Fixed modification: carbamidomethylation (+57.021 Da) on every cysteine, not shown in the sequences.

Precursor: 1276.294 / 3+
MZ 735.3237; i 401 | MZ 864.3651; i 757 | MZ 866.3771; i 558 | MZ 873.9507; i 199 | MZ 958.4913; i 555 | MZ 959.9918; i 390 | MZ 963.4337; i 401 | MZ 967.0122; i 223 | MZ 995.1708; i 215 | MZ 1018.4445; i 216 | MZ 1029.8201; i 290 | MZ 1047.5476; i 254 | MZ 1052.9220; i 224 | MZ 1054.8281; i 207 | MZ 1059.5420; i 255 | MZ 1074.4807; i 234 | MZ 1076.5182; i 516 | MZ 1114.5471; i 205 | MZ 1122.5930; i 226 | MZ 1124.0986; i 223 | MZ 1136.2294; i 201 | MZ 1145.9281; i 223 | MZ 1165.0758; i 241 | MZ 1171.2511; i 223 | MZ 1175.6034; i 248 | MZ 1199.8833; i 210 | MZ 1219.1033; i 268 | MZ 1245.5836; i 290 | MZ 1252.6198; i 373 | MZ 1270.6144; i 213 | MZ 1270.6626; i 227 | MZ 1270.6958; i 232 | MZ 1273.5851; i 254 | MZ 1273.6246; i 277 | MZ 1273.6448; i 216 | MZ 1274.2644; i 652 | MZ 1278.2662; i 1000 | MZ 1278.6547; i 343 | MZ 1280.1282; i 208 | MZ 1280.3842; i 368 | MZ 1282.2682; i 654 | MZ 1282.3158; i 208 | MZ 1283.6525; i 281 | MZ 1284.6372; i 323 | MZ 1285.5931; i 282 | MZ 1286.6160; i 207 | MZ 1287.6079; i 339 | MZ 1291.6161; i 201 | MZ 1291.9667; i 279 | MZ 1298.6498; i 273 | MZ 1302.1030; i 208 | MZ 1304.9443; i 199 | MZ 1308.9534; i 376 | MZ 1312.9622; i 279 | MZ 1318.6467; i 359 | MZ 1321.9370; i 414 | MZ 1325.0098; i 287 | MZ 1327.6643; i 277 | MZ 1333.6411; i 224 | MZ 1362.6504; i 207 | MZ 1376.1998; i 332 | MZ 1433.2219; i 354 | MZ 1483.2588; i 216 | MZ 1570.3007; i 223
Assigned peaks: 735.32 (y6); 864.37 (y7); 963.43 (y8); 1076.52 (y9); 958.49 (b16²⁺); 1286.62 (y11-NH3); 1219.10 (y21-NH3²⁺)
Match: WIHCFEDVTAIIFIVALSEYDQVLVEDETTNR as its M+1 isotope, probability 45%; or WIHCFEDVTAIIFIVALSEYDQ[Deamidated]VLVEDETTNR, probability 10%

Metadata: Taxon: Adineta vaga. Recorded for this sample: material: whole animal soluble protein extract. Enzyme used for proteolysis: trypsin. Mass spectrometer used: timsTOF Pro.